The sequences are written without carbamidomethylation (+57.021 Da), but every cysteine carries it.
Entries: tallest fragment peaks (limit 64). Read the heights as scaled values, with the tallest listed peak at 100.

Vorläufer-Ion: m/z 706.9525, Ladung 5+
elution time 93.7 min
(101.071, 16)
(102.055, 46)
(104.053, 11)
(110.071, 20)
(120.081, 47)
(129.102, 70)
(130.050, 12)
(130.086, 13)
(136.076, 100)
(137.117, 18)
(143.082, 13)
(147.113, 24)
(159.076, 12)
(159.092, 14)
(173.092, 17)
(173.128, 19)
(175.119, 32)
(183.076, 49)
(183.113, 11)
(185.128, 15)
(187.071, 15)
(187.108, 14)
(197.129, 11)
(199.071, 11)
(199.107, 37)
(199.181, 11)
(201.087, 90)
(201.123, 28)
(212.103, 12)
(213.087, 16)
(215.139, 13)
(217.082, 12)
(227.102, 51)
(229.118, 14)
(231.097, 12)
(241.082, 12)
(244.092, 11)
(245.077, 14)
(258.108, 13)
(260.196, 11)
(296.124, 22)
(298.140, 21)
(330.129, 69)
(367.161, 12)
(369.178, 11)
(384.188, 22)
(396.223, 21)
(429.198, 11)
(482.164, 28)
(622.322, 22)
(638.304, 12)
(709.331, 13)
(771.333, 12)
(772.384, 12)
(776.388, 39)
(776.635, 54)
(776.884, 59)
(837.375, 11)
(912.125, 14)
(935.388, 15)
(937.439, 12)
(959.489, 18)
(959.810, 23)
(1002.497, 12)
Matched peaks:
- y1 +K, 147.113
- y2 +L, 260.196
- y24³⁺, 912.125
- y27³⁺ +EAA, 1002.497
- b1 +[+42.0106]-S, 130.050
- b2 +A, 201.087
- b3 +E, 330.129
- b4 +V, 429.198
- y1-H2O, 129.102
- y1-NH3, 130.086
- b2-H2O, 183.076
- a1, 102.055
- a2, 173.092
- internal-PEA, 298.140
- internal-PEAA, 369.178
- immonium Q, 101.071
- immonium M, 104.053
Shortlist:
1. [+42.0106]-SAEVPEAASAEEQKEMEDKVTSPEKAEEAKLK [90%]
PTMs: acetylation on the N-terminus; Molecular formula: C148H244N38O59S; Theoretical neutral mass: 3529.6982 Da; Error: +7.9 ppm; Bond coverage: 8 of 31; Taxon: Homo sapiens; Stretches of unproven order: E6-A8, S9-K30

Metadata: The sample material stems from Homo sapiens. Sample conditions: material: breast tumour tissue (FFPE) spiked with super-SILAC mix. The proteins underwent trypsin digestion. Fragmentation: HCD.